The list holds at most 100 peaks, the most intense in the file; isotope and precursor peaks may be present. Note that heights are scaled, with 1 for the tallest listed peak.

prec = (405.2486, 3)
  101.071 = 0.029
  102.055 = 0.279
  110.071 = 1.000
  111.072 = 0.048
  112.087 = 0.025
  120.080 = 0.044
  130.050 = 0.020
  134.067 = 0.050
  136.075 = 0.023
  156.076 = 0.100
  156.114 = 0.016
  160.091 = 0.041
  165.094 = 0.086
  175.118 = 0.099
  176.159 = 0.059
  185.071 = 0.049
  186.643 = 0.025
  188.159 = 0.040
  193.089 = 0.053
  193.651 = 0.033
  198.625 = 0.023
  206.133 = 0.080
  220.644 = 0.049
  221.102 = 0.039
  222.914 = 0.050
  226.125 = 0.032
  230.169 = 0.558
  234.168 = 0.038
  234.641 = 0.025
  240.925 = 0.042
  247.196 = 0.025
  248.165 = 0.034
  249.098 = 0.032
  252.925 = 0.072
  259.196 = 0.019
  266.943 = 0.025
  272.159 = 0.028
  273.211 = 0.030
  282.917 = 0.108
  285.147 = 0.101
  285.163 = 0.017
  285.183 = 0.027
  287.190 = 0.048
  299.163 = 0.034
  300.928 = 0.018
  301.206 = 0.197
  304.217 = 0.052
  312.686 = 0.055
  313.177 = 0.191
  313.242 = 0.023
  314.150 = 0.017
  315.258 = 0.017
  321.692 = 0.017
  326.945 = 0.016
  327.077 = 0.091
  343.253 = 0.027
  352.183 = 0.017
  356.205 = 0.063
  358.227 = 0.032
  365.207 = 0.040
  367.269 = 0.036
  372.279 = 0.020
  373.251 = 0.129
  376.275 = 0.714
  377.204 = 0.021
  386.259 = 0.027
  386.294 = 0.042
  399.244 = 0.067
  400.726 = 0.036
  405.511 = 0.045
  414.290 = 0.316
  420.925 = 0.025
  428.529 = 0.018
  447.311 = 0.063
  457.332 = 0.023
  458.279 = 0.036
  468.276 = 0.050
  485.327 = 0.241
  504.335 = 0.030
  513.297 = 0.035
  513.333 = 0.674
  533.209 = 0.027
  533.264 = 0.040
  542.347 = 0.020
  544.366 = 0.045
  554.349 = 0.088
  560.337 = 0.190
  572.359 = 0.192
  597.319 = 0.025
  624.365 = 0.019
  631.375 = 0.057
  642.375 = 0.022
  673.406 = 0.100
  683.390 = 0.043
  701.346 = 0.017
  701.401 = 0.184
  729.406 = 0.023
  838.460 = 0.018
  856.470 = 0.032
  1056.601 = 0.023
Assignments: y1 +K[TMT6plex] = 376.275; y2 +H = 513.333; y3 +E = 642.375; y3++ = 321.692; y4 +S = 729.406; y4++ = 365.207; y5++ +A = 400.726; b1 +[TMT6plex]-A = 301.206; b2 +I = 414.290; b3 +A = 485.327; b4 +S = 572.359; b5 +E = 701.401; b6 +H = 838.460; y3-H2O = 624.365; y3-H2O++ = 312.686; y3-NH3++ = 313.177; y4-H2O++ = 356.205; b4-H2O = 554.349; b5-H2O = 683.390; a1 = 273.211; a2 = 386.294; a3 = 457.332; a4 = 544.366; a5 = 673.406; precursor-H2O+++ = 399.244; internal-IAS = 272.159; imm E = 102.055; imm H = 110.071; whole tag = 230.169
Possible identities:
- [TMT6plex]-AIASEHK[TMT6plex] (prob. 0.99)
Chemical formula: C48[13C]8H94N12[15N]2O15
Calculated monoisotopic mass: 1212.7232 Da
Share of listed intensity explained: 64%
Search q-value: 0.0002
Protein's organism: Nematostella vectensis
Measured neutral mass: 1212.724 Da

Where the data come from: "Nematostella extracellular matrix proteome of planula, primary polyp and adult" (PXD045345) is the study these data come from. Sample source (organism): Nematostella vectensis. Sample conditions: material: decellularized mesoglea (extracellular matrix). Proteins were cut into peptides with trypsin. Instrument of acquisition: Q Exactive.